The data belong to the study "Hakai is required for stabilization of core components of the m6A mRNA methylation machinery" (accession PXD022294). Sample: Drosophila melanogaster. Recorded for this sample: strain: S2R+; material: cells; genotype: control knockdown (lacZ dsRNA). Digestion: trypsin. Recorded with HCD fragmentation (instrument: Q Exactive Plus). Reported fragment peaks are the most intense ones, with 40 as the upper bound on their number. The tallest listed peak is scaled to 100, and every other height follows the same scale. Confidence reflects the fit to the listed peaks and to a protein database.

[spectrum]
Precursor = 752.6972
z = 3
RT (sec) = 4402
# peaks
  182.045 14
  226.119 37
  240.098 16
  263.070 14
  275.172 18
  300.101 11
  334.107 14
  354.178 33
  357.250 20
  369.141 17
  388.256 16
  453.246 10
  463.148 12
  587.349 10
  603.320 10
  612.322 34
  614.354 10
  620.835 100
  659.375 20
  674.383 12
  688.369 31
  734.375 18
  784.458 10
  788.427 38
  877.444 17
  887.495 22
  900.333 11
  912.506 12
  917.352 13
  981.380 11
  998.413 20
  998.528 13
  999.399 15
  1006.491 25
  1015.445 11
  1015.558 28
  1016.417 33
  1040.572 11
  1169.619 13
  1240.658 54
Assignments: 275.17 (y2+), 388.26 (y3+), 587.35 (y5+), 674.38 (y6+), 788.43 (y7+), 887.50 (y8+), 1015.56 (y9+), 1240.66 (y11+), 620.84 (y11++), 917.35 (b12+), 1016.42 (b13+), 998.53 (y9-NH3+), 612.32 (y11-NH3++), 900.33 (b12-NH3+), 998.41 (b13-H2O+), 999.40 (b13-NH3+), 226.12 (internal-PQ), 354.18 (internal-PQQ), 453.25 (internal-VPQQ)
Top hit: GGANM(ox)QGGGGGGVPQQVNSAQIQK
Posterior probability: 0.90
Elemental formula: C90H150N32O34S